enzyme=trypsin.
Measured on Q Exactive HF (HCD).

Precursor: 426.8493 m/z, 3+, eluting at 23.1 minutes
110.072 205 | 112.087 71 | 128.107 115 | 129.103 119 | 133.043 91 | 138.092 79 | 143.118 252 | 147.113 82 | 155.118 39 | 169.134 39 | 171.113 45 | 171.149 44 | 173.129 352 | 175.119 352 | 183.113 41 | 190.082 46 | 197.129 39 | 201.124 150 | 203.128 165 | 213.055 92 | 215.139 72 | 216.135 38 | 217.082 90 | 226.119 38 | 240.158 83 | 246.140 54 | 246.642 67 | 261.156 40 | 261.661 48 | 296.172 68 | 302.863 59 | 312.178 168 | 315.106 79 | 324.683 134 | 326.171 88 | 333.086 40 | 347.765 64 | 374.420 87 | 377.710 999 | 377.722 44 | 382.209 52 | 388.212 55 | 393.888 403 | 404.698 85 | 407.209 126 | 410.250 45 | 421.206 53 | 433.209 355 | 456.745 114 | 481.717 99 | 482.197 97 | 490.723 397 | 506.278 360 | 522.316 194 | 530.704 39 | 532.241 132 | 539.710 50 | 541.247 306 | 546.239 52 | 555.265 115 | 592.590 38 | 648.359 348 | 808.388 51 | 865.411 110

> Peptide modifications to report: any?
Yes, specifically carbamidomethylation on C5 and phosphorylation on S7.

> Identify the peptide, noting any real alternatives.
1. VTDGC[Carbamidomethyl]GS[Phospho]PLHR	firm

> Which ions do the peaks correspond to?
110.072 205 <imm. H> | 112.087 71 <imm. R-NH3> | 128.107 115 <?> | 129.103 119 <?> | 133.043 91 <imm. C(cam)> | 138.092 79 <?> | 143.118 252 <?> | 147.113 82 <?> | 155.118 39 <?> | 169.134 39 <?> | 171.113 45 <?> | 171.149 44 <?> | 173.129 352 <a2> | 175.119 352 <y1> | 183.113 41 <b2-H2O> | 190.082 46 <?> | 197.129 39 <?> | 201.124 150 <b2> | 203.128 165 <?> | 213.055 92 <?> | 215.139 72 <?> | 216.135 38 <?> | 217.082 90 <int. TD> | 226.119 38 <?> | 240.158 83 <?> | 246.140 54 <?> | 246.642 67 <?> | 261.156 40 <?> | 261.661 48 <y4²⁺> | 296.172 68 <y5-H3PO4²⁺> | 302.863 59 <?> | 312.178 168 <y2> | 315.106 79 <?> | 324.683 134 <y6-H3PO4²⁺> | 326.171 88 <?> | 333.086 40 <int. DGC[Carbamidomethyl]> | 347.765 64 <?> | 374.420 87 <?> | 377.710 999 <?> | 377.722 44 <?> | 382.209 52 <?> | 388.212 55 <?> | 393.888 403 <?> | 404.698 85 <y7-H3PO4²⁺> | 407.209 126 <?> | 410.250 45 <?> | 421.206 53 <?> | 433.209 355 <y8-H3PO4²⁺> | 456.745 114 <?> | 481.717 99 <?> | 482.197 97 <y8²⁺> | 490.723 397 <y9-H3PO4²⁺> | 506.278 360 <?> | 522.316 194 <y4> | 530.704 39 <y9-H2O²⁺> | 532.241 132 <?> | 539.710 50 <y9²⁺> | 541.247 306 <y10-H3PO4²⁺> | 546.239 52 <?> | 555.265 115 <?> | 592.590 38 <?> | 648.359 348 <y6-H3PO4> | 808.388 51 <y7-H3PO4> | 865.411 110 <y8-H3PO4>

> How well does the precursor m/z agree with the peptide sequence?
The error is +2.9 ppm relative to the theoretical m/z of 426.8481.

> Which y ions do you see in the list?
y1, y2, y4, y8 and y9.

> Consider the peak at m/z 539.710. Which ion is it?
m/z 539.710 is identified as y9²⁺, representing the last 9 residues (DGCGSPLHR), charge 2+.

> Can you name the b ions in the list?
b2.